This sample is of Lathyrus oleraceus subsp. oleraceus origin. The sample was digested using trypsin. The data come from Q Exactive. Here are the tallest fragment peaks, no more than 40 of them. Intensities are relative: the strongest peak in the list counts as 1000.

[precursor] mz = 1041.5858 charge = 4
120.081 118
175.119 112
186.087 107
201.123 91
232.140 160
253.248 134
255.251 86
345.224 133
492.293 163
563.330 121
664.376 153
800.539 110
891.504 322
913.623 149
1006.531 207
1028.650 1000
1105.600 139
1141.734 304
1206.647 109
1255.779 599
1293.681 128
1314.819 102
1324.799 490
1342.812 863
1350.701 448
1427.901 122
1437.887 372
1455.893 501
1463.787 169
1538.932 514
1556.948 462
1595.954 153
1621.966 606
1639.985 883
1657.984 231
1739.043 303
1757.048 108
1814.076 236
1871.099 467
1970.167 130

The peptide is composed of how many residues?
Residues: 36.

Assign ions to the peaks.
y(1) 175.119, y(2) 232.140, y(3) 345.224, y(4) 492.293, y(5) 563.330, y(6) 664.376, y(8) 891.504, y(9) 1006.531, y(10) 1105.600, y(11) 1206.647, y(12) 1293.681, y(13) 1350.701, y(14) 1463.787, b(3) 800.539, b(4) 913.623, b(5) 1028.650, b(6) 1141.734, b(7) 1255.779, b(8) 1342.812, b(9) 1455.893, b(10) 1556.948, b(11) 1657.984, b(12) 1757.048, b(13) 1814.076, b(14) 1871.099, b(15) 1970.167, b(8)-H2O 1324.799, b(9)-H2O 1437.887, b(10)-H2O 1538.932, b(11)-H2O 1639.985, b(12)-H2O 1739.043, a(8) 1314.819, a(9) 1427.901, internal-GQ 186.087, internal-SL 201.123, immonium F 120.081

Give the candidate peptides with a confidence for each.
#1 (tmt)-K(tmt)NVLDINSLTTVGGVIGQGFDILGSTVDNLTAFLGR - near certain

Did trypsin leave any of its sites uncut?
Yes, 1; the enzyme did not cut after K1.

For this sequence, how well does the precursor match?
The calculated m/z equals 1041.5834; accordingly, the error equals +2.3 ppm.

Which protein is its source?
Seed linoleate 9S-lipoxygenase-3 (LOX1.3, P09918, Pisum sativum), residues 24 to 59; it is shared, with other genes numbering 1.

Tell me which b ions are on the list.
b3, b4, b5, b6, b7, b8, b9, b10, b11, b12, b13, b14 and b15.